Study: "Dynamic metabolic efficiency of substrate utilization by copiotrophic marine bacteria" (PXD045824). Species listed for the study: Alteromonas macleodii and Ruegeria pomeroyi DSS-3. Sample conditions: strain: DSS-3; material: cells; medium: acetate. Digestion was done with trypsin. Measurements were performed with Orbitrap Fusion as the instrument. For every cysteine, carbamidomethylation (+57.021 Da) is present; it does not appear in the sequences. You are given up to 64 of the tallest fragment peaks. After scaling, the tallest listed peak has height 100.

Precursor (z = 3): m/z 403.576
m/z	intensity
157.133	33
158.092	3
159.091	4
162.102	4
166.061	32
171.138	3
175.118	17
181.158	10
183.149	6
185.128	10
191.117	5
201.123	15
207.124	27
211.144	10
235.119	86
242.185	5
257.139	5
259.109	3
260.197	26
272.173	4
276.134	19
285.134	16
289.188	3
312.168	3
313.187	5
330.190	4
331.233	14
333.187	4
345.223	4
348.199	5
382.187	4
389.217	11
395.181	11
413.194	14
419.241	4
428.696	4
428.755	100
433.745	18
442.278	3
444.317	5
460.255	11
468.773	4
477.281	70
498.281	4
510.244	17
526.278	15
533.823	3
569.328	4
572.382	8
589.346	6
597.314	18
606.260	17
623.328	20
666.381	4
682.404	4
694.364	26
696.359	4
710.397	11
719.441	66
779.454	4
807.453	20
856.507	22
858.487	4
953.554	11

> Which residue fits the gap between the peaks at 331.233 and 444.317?
The separation is 113.084, consistent with leucine or isoleucine (L/I) at residue mass 113.084.

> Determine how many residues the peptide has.
Residue count: 11.

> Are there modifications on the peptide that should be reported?
Negative.

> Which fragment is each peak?
260.197	y2 +LK
331.233	y3 +A
444.317	y4 +L
719.441	y6 +FQ
856.507	y7 +H
428.755	y7(2+)
953.554	y8 +P
477.281	y8(2+)
533.823	y9(2+) +L
242.185	y2-18
313.187	int(QLA)
382.187	int(PHF)
389.217	int(FQL)
413.194	int(HFQ)
419.241	int(ALPH)
460.255	int(FQLA)
510.244	int(PHFQ)
526.278	int(HFQL)
623.328	int(PHFQL)
694.364	int(PHFQLA)

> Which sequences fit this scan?
AALPHFQLALK
Match confidence: 0.99

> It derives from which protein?
TPR/sulfotransferase domain protein (SPO2903, Q5LPE5, Ruegeria pomeroyi), residues 53 to 63.

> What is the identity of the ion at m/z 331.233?
The peak at m/z 331.233 is assigned to y3, which represents the last 3 residues (ALK), charge 1+.

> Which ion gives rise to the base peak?
The peak at m/z 428.755 is y7(2+): the last 7 residues (HFQLALK), charge 2+.

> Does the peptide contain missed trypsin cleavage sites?
Count: 0.